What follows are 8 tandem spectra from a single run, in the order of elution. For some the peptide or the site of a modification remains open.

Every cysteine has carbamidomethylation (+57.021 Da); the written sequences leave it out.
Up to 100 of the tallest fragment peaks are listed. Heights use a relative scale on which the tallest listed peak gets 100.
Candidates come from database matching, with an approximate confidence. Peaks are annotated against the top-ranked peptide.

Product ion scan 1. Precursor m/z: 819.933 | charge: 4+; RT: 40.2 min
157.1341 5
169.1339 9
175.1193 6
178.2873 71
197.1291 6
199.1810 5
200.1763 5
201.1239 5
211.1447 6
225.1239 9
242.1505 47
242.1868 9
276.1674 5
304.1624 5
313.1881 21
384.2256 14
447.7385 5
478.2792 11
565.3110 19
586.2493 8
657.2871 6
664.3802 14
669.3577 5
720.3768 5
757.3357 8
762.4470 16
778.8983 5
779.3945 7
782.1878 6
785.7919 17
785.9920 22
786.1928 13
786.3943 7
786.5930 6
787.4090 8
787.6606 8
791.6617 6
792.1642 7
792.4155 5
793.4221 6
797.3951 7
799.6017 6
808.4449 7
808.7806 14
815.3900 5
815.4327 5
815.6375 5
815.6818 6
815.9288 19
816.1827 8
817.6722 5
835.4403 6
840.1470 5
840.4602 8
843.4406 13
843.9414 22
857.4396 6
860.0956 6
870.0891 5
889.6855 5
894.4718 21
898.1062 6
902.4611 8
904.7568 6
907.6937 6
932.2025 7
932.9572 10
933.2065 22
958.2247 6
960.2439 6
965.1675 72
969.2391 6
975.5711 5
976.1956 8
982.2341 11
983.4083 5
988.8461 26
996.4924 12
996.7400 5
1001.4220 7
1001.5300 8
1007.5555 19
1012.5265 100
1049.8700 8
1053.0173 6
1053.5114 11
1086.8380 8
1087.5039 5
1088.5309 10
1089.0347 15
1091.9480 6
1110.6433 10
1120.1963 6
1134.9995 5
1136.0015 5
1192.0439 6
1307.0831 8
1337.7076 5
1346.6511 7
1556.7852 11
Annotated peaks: y27+++ 1012.5265; y25+++ 965.1675; b2+ 242.1505; y26+++ 988.8461; b3+ 313.1881; precursor-NH3++++ 13C 815.9288; y21+++ 13C 808.7806; b4+ 384.2256; y13+ 1556.7852; b2-NH3+ 225.1239; precursor-NH3++++ 13C2 816.1827; y8+ 1001.5300; y7+ 902.4611; y21+++ 808.4449; y13++ 13C 779.3945; y11+ 1346.6511; y28++++ 791.6617; y1+ 175.1193; precursor-NH3++++ 815.6818; y13++ 778.8983; b22+++ 792.4155; precursor-H2O++++ 815.4327; y2+ 304.1624
Ranking: {"LQAAPEEDLRPTLTGKPLSEEVQEVLEER": 0.90}
Formula: C141H234N38O51; Order taken from the database: P5-D8, L9-K16, P17-L18, S19-E21, Q23-E27

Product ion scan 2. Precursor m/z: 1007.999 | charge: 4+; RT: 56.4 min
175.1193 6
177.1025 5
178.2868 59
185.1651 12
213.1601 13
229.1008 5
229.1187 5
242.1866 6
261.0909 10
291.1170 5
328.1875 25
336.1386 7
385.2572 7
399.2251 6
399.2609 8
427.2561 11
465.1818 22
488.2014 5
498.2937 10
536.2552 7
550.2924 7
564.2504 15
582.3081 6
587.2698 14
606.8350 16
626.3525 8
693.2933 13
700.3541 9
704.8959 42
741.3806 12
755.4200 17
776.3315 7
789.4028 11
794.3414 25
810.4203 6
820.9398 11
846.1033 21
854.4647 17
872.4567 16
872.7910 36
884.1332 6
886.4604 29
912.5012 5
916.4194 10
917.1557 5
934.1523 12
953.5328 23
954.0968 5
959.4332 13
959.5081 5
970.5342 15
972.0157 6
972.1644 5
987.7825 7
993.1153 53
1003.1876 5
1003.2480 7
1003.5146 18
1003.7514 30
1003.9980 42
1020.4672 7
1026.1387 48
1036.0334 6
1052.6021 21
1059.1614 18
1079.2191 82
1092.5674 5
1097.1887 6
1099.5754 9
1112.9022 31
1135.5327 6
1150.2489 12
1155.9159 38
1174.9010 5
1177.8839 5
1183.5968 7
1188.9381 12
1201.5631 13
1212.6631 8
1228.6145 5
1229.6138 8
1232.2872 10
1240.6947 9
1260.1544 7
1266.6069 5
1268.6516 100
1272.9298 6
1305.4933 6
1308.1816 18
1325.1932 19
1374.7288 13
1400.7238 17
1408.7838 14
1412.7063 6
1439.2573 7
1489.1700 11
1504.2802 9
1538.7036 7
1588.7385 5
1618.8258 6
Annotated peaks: y23++ 1268.6516; y29+++ 1079.2191; precursor-NH3++++ 13C 1003.9980; y31+++ 1155.9159; y30+++ 1112.9022; precursor-NH3++++ 1003.7514; b7+ 794.3414; b4+ 465.1818; y23+++ 846.1033; y24++ 1325.1932; y27+++ 13C 1003.5146; b5+ 564.2504; int. PMMQV 587.2698; b6+ 693.2933; y25++ 1374.7288; y32+++ 1188.9381; int. PMMQVI 700.3541; y27++ 1504.2802; b3+ 336.1386; a5+ 536.2552; b7-H2O+ 776.3315; y6+ 810.4203; y4+ 582.3081; y1+ 175.1193; y27+++ 1003.1876; int. PMMQ 488.2014; y26+++ 959.5081; a2+ 177.1025
Ranking: {"GFMEVETPMMQVIPGGAAARPFITHHNALDLDMYLR": 0.90}
Formula: C179H278N48O50S4; Order taken from the database: G1-M3, P8-M9, P14-D30, L31-D32, M33-L35

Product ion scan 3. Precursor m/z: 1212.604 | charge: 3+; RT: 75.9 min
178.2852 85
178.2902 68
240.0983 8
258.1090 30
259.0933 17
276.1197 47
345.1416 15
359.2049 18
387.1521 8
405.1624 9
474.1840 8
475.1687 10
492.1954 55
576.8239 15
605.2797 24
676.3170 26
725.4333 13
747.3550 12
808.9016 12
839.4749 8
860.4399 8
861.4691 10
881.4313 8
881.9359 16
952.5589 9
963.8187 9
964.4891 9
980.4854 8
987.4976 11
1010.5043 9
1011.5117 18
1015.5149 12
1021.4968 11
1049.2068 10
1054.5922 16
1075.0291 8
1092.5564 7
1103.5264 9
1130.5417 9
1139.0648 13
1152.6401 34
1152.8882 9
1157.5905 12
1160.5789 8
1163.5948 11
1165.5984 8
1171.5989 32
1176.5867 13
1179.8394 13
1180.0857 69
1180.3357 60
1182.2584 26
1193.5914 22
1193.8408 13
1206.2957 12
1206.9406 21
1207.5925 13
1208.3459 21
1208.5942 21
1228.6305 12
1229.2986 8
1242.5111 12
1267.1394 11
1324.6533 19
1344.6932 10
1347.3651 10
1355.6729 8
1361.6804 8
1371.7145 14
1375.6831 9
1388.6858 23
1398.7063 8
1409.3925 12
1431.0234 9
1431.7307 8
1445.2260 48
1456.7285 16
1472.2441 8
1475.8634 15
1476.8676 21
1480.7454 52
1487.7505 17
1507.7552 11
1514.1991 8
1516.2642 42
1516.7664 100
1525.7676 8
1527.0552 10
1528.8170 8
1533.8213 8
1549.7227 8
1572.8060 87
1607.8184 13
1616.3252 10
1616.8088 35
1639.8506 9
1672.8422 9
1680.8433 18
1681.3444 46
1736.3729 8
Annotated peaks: b27++ 13C 1516.7664; b28++ 1572.8060; y4+ 492.1954; b26++ 1480.7454; b25++ 1445.2260; y2+ 276.1197; b30++ 13C 1681.3444; b27++ 1516.2642; b14+ 1616.8088; y2-H2O+ 258.1090; y6+ 676.3170; y5+ 605.2797; b24++ 1388.6858; b23++ 1324.6533; b30++ 1680.8433; b13+ 1487.7505; y2-NH3+ 259.0933; int. SEQ 345.1416; b29-NH3++ 1607.8184; b9+ 1015.5149; b14++ 808.9016; y7+ 747.3550; b22++ 1267.1394; b27-NH3++ 1507.7552; y4-NH3+ 475.1687; b29++ 1616.3252; b10+ 1130.5417; y3+ 405.1624; y10+ 1103.5264; y18++ 1010.5043; b26-NH3++ 1472.2441; y19++ 1075.0291; y25++ 1431.7307; b31-NH3++ 1736.3729; y3-H2O+ 387.1521; y8+ 860.4399; y4-H2O+ 474.1840
Ranking: {"LDEVMEGKLDMLIEPIIQEHQADQLAALSEQE": 0.90}
Formula: C156H255N39O56S2; Order taken from the database: L1-G7, K8-L9, M11-I13, P15-A22, Q31-E32

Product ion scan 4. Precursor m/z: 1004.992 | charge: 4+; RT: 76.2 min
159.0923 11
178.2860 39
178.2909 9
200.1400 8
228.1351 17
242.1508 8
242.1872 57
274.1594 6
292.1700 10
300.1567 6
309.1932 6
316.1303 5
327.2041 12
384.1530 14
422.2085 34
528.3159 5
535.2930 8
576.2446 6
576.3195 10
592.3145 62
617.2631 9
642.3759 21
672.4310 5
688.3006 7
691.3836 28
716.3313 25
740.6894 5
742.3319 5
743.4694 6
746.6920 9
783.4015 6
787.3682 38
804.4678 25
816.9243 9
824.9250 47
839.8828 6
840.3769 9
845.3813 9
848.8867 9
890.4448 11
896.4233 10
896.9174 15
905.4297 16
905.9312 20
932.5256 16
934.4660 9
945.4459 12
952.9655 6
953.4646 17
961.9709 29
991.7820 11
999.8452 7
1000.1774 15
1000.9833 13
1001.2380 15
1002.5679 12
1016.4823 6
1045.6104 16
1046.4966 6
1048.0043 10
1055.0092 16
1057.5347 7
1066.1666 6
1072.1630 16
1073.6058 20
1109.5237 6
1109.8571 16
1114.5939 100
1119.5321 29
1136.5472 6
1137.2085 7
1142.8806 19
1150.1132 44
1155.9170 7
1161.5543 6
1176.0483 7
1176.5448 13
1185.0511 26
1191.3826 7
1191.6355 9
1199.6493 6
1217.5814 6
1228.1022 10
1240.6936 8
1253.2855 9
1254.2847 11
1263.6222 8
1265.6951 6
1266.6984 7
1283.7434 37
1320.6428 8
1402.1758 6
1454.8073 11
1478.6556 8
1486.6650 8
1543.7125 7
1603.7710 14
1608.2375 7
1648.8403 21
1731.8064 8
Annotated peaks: y5+ 592.3145; y15++ 824.9250; y3+ 422.2085; b16++ 961.9709; b18++ 1119.5321; y6+ 691.3836; b19++ 1185.0511; y7+ 804.4678; y15+ 1648.8403; b15++ 13C 905.9312; b16-NH3++ 953.4646; b2+ 228.1351; b15++ 905.4297; b17++ 1055.0092; y8+ 932.5256; y9+ 1045.6104; b28+++ 13C 1109.8571; b15-NH3++ 896.9174; int. PGND 384.1530; b19-NH3++ 1176.5448; b3+ 327.2041; y16++ 890.4448; imm. W 159.0923; b15-H2O++ 896.4233; y18++ 1048.0043; b14-NH3++ 840.3769; b14++ 848.8867; b18+++ 746.6920; int. LQ 242.1508; y4+ 535.2930; a2+ 200.1400; b25++ 1486.6650; b19-H2O++ 1176.0483; y11+ 13C 1266.6984; b16-H2O++ 952.9655; b17-NH3++ 1046.4966; b14-H2O++ 839.8828; b3-H2O+ 309.1932; y11+ 1265.6951; b28+++ 1109.5237; b30+++ 1161.5543; int. WE 316.1303; y5-CH4SO+ 528.3159
Ranking: {"QVVPDYEHLHDAYELLWEMPGNDGYLQLVGIM[Oxidation]QK": 0.90}
Formula: C182H270N44O55S2; Order taken from the database: Q1-V2, P4-E14, P20-D23, G24-Y25, M32-K34

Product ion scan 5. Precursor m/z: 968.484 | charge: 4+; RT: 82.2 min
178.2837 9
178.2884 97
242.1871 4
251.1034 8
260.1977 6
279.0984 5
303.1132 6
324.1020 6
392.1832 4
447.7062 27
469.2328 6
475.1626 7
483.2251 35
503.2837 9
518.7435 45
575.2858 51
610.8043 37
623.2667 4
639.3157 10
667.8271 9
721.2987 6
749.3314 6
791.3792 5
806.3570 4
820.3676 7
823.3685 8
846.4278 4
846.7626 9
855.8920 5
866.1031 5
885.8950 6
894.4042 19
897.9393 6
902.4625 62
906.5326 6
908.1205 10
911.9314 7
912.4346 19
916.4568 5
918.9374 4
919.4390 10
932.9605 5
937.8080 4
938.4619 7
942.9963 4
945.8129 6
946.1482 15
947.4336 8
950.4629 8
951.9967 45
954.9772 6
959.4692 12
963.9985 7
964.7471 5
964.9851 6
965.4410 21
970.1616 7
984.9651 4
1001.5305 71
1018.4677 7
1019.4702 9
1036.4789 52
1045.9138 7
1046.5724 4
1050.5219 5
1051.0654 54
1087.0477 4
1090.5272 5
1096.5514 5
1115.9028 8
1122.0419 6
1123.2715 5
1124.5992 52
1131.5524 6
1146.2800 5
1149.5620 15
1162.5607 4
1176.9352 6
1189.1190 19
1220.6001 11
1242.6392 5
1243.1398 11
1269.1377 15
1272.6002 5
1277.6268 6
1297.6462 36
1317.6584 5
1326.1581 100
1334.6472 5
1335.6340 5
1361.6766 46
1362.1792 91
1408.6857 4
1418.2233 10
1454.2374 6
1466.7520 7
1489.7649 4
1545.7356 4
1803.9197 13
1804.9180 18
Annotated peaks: y23++ 1326.1581; y24++ 13C 1362.1792; y17++ 1001.5305; y15++ 902.4625; y18++ 1051.0654; b10+ 1036.4789; y19++ 1124.5992; y24++ 1361.6766; y16++ 951.9967; y22++ 1297.6462; b9+ 965.4410; y20++ 1189.1190; b8+ 894.4042; y15+ 13C 1804.9180; y21++ 1269.1377; b11+ 1149.5620; y25+++ 13C 946.1482; y15+ 1803.9197; b12+ 1220.6001; y24+++ 908.1205; y25++ 1418.2233; b10-H2O+ 13C 1019.4702; y21+++ 13C 846.7626; y4+ 503.2837; b7+ 823.3685; b9-H2O+ 947.4336; b10-H2O+ 1018.4677; b11-H2O+ 1131.5524; b2+ 324.1020; y25+++ 945.8129; b13+ 1277.6268; y2+ 260.1977; b14+ 1334.6472; y16-H2O++ 942.9963; y21+++ 846.4278; y2-H2O+ 242.1871
Ranking: {"YCGDLTLAAAIAGGCEFVVVPEVEFSREDLVNEIK": 0.99}
Formula: C171H268N42O56S2; Order taken from the database: Y1-C2, G3-L7, P21-V31, N32-E33, I34-K35

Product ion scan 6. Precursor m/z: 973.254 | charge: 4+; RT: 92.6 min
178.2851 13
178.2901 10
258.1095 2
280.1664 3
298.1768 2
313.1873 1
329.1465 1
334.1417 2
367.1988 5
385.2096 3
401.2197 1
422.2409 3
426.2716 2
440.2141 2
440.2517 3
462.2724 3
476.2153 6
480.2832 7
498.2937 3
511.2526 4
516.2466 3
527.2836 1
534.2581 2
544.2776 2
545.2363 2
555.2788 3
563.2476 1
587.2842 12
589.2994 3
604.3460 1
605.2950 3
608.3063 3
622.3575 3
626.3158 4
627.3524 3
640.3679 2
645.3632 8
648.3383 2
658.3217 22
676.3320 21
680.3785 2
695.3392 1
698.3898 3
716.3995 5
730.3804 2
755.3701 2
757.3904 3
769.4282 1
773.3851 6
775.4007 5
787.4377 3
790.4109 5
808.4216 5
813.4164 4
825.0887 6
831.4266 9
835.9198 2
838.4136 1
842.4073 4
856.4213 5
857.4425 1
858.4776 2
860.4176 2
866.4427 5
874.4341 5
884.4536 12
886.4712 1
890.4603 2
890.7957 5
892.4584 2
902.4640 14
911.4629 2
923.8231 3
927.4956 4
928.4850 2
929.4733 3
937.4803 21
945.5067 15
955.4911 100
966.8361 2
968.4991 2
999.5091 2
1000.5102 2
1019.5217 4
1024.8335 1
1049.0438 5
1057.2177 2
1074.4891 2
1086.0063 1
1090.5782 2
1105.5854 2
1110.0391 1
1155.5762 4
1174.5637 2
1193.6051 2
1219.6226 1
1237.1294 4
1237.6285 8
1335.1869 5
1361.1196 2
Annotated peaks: y35++++ 955.4911; y5-H2O+ 658.3217; y5+ 676.3320; y7++ 476.2153; y18++ 1049.0438; y31+++ 1155.5762; y17++ 999.5091; y14++ 835.9198; y19++ 1105.5854; y15++ 892.4584; b5+ 426.2716; b4+ 313.1873
Ranking: {"AAGLLPLGVEGENSADWIVVDLGDVIVHVM[Oxidation]QEESRR": 0.90}
Formula: C169H273N47O56S; Order taken from the database: A2-L4, P6-W17, V20-D21, G23-V29, M30-Q31, E32-R36

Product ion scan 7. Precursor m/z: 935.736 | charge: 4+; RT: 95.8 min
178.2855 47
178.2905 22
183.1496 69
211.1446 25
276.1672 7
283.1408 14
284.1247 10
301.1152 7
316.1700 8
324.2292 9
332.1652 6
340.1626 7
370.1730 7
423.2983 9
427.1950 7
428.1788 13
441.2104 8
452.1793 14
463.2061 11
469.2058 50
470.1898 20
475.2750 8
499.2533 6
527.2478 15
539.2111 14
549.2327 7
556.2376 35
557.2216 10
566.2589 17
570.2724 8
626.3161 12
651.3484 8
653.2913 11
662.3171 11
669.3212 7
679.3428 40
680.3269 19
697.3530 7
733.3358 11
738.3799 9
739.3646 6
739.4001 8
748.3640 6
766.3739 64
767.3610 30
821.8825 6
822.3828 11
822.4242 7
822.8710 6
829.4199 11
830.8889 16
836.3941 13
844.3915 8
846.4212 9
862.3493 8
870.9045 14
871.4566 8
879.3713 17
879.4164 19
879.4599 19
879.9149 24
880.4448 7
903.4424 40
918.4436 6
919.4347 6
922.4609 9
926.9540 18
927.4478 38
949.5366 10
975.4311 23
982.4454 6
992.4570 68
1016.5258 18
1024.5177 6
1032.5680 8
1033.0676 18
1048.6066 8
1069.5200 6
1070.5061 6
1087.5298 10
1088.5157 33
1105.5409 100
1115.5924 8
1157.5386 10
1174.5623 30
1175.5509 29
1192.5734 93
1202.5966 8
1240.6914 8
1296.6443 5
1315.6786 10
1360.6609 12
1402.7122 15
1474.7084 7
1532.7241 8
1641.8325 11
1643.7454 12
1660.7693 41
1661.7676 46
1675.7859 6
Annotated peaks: b10+ 1105.5409; b11+ 1192.5734; b9+ 992.4570; int. PANGE 469.2058; b16+ 13C 1661.7676; b16+ 1660.7693; y7+ 903.4424; b10-NH3+ 1088.5157; b11-H2O+ 1174.5623; b11-NH3+ 1175.5509; b9-NH3+ 975.4311; y8+ 1016.5258; b8+ 879.3713; int. PANGEP 566.2589; int. PAN 283.1408; b13+ 1360.6609; b16-NH3+ 1643.7454; b4+ 463.2061; y5+ 733.3358; y14++ 829.4199; int. GEP 284.1247; b10-H2O+ 1087.5298; y6+ 846.4212; int. PII 324.2292; int. PIIV 423.2983; b8-NH3+ 862.3493; y9+ 1115.5924; y4+ 570.2724; b3+ 316.1700; b14+ 1474.7084; int. PANG 340.1626; int. NGE 301.1152; int. SPAN 370.1730; y2+ 276.1672
Ranking: {"ALMM[Oxidation]STNNILSPANGEPIIVP[Oxidation]SQDVVLGLYYMTR": 0.40, "ALM[Oxidation]MSTNNILSPANGEPIIVP[Oxidation]SQDVVLGLYYMTR": 0.40, "ALMM[Oxidation]STNNILSPANGEP[Oxidation]IIVPSQDVVLGLYYMTR": 0.05, "ALM[Oxidation]MSTNNILSPANGEP[Oxidation]IIVPSQDVVLGLYYMTR": 0.05}

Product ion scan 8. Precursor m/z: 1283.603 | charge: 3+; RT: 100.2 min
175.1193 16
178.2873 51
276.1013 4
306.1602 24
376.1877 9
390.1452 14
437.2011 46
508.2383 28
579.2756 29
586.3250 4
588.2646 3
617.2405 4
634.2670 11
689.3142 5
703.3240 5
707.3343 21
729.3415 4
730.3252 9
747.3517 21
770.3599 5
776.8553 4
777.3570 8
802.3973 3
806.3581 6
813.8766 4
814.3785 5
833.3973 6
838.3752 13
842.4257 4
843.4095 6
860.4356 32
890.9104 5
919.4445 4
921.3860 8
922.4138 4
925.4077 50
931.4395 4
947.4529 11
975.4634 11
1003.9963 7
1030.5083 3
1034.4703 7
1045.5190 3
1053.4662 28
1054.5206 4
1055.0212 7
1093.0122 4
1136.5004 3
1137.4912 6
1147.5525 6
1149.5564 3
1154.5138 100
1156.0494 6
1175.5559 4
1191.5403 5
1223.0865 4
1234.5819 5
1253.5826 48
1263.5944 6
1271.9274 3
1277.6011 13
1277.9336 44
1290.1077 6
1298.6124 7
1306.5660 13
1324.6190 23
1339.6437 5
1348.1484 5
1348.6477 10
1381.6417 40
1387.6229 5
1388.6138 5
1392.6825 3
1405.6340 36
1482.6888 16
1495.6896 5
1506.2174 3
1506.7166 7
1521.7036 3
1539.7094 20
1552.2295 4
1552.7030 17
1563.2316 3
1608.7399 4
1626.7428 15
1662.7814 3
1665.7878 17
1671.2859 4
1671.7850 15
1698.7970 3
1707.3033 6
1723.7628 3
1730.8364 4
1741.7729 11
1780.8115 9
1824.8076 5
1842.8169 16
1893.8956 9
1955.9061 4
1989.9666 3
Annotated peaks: y10+ 1154.5138; y8+ 925.4077; y11+ 1253.5826; y3+ 437.2011; precursor-NH3+++ 1277.9336; y13+ 1381.6417; b13+ 1405.6340; b8+ 860.4356; y5+ 579.2756; y4+ 508.2383; y9+ 1053.4662; y2+ 306.1602; y12+ 1324.6190; y6+ 707.3343; b7+ 747.3517; y15+ 1539.7094; b15+ 1665.7878; b14+ 1552.7030; y14+ 1482.6888; y1+ 175.1193; y18+ 1842.8169; y16+ 1626.7428; b4+ 390.1452; precursor-H2O+++ 1277.6011; b12+ 1306.5660; y7+ 838.3752; y17+ 1741.7729; b9+ 975.4634; b6+ 634.2670; b16+ 1780.8115; b17+ 1893.8956; b7-NH3+ 730.3252; int. FID 376.1877; b8-NH3+ 843.4095; y10-NH3+ 1137.4912; b13-NH3+ 1388.6138; y15++ 770.3599; b11+ 1191.5403; y16++ 13C 814.3785; y18-H2O+ 1824.8076; b13-H2O+ 1387.6229; b6-NH3+ 617.2405; b7-H2O+ 729.3415; y19+ 1955.9061; int. PFLLD 586.3250; b3+ 276.1013; y16++ 813.8766; y16-H2O+ 1608.7399; b8-H2O+ 842.4257; y17-H2O+ 1723.7628; y10-H2O+ 1136.5004; y15-H2O+ 1521.7036; b18-NH3+ 1989.9666
Ranking: {"SGMNPFLLDSEDVFIDLLTDSGTGAVTQSMQAAMMR": 0.99}
Formula: C163H262N42O57S4; Order taken from the database: S1-M3, P5-F6, S10-E11

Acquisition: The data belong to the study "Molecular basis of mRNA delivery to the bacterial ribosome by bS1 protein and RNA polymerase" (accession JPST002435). Sample source (organism): Escherichia coli. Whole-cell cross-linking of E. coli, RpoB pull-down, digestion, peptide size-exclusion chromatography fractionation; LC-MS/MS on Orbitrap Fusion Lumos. Recorded for this sample: fraction: peptide SEC fraction 5. Enzyme: trypsin. Data were collected with HCD fragmentation on Orbitrap Fusion Lumos.